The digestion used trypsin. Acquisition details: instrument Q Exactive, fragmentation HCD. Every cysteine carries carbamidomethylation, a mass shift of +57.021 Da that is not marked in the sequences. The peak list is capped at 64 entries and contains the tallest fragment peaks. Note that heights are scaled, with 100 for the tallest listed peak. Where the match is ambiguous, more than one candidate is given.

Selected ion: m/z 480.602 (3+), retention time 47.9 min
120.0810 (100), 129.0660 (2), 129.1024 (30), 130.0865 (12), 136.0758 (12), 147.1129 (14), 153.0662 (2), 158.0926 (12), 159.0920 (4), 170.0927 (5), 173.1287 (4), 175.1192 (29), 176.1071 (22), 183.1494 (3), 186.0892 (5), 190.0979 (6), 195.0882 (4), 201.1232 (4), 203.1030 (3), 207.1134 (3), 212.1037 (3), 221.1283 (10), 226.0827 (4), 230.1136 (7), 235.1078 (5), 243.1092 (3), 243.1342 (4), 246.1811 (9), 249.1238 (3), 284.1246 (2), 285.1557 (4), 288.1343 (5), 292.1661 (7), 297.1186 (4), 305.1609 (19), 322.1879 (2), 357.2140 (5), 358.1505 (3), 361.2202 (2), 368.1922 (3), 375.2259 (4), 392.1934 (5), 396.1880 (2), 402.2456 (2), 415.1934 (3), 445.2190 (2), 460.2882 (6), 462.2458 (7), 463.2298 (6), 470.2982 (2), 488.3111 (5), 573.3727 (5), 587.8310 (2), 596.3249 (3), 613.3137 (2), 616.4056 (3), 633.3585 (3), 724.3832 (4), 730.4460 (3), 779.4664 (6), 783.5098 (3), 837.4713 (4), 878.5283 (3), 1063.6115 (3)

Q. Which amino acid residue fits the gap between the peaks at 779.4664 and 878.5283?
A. Peak-to-peak difference 99.0619; matches valine (V), residue mass 99.0684.

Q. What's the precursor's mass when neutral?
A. (m/z − 1.00728) × 3 = 1438.784 Da.

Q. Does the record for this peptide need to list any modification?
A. No, none.

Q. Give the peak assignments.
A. y1 = 147.1129, y2 = 246.1811, y3 = 375.2259, y4 = 488.3111, y5 = 616.4056, y6 = 779.4664, y7 = 878.5283, y9 = 1063.6115, b2 = 249.1238, y1-H2O = 129.1024, y1-NH3 = 130.0865, y3-H2O = 357.2140, y4-H2O = 470.2982, y10-NH3^2 = 587.8310, a2 = 221.1283, int(NA-CO) = 158.0926, int(NA) = 186.0892, int(TQ-H2O) = 212.1037, int(TQ) = 230.1136, int(QN) = 243.1092, int(IE) = 243.1342, int(NAV) = 285.1557, int(YK) = 292.1661, int(TQNA) = 415.1934, immonium F = 120.0810, immonium Y = 136.0758

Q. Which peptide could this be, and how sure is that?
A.
  FTQNAVYKIEVK - 0.99
Likely also present: LGDKKDPLLVSVR, 3+, precursor 480.63. Ions: y1 = 175.1192, y3 = 361.2202, y4 = 460.2882, y5 = 573.3727, y7 = 783.5098